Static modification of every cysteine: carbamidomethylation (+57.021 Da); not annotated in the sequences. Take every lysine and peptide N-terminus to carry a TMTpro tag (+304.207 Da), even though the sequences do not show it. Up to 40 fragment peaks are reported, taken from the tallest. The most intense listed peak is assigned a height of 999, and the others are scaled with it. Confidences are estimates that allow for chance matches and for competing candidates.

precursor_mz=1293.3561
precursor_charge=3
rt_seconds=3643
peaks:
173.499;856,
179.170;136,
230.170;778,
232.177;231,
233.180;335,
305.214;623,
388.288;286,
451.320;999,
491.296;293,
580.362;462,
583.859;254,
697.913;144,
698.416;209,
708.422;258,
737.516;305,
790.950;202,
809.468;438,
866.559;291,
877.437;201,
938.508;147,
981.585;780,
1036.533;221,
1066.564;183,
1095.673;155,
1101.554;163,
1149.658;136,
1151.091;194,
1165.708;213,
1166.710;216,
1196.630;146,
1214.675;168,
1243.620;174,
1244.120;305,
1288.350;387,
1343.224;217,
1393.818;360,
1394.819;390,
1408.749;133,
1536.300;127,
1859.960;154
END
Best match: KEDIAINGEVEGKEEEEQETQEK - 0.99
Modifications: only the fixed ones | Molecular formula: C141[13C]28H277N33[15N]8O60 | Calculated mass: 3877.0587 Da | Precursor error: -3.1 ppm | Intensity explained: 48% | Protein's organism: Rattus norvegicus | Observed mass: 3877.046 Da
Peak assignments:
451.320: y1
981.585: b3
305.214: whole tag
580.362: y2
809.468: y4
737.516: b1
1244.120: y16^2 13C
491.296: b3^2
866.559: b2
708.422: y3
1036.533: y12^2
1166.710: b5 13C
1165.708: b5
1066.564: y6
1243.620: y16^2
938.508: y5

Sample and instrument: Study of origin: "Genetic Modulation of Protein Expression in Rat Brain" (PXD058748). Material from Rattus norvegicus was analysed. Sample details: material: whole brain. Enzyme used for proteolysis: trypsin. Note that the data were acquired on Orbitrap Fusion with HCD fragmentation.